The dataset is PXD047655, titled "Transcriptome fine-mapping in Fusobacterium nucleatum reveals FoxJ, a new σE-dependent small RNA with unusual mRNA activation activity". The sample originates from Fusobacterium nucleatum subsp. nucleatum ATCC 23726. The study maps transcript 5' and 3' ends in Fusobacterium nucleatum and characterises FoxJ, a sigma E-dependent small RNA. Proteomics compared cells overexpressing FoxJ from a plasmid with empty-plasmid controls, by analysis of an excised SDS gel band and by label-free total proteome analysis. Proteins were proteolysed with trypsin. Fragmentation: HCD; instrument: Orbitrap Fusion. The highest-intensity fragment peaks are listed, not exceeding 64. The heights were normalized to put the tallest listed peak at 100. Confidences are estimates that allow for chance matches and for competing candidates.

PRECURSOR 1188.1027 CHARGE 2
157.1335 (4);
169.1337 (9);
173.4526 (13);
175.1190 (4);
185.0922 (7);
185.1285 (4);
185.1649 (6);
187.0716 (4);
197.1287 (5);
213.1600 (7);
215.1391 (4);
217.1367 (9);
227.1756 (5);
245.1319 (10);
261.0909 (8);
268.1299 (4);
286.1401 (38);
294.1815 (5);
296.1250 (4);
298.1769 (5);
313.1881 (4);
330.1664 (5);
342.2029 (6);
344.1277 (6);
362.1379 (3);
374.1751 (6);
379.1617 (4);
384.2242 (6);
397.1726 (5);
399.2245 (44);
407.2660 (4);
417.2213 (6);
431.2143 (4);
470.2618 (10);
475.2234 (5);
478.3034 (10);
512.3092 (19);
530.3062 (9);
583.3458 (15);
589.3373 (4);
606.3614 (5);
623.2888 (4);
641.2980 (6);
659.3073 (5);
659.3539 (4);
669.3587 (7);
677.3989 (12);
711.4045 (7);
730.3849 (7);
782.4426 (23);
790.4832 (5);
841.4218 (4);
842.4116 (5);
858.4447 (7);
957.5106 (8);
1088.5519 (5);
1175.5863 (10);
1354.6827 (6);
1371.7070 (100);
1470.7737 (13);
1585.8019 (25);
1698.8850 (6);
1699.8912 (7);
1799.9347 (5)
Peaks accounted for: y1 = 175.12, y3 = 417.22, y4 = 530.31, y5 = 659.35, y6 = 730.38, y7 = 858.44, y8 = 957.51, y9 = 1088.55, y10 = 1175.59, y12 = 1371.71, y13 = 1470.77, y14 = 1585.80, y15 = 1698.89, y16 = 1799.93, b2 = 245.13, b3 = 374.18, b4 = 475.22, y7-NH3 = 841.42, y12-NH3 = 1354.68, b6-H2O = 659.31, a2 = 217.14, int(VP-CO) = 169.13, int(VP) = 197.13, int(TI) = 215.14, int(ME) = 261.09, int(TID) = 330.17, int(MET-H2O) = 344.13, int(MET) = 362.14, int(TTID) = 431.21, y15 isotope = 1699.89
Hits:
1. LMETTTIDVPVSMVQAEIQNR | 0.99
Chemical formula: C100H171N27O35S2
Calculated monoisotopic mass: 2374.1872 Da
Precursor error: +1.5 ppm
Explained intensity: 49%
From protein: Trigger factor (tig, Q8R5Z2)
Protein's organism: Fusobacterium nucleatum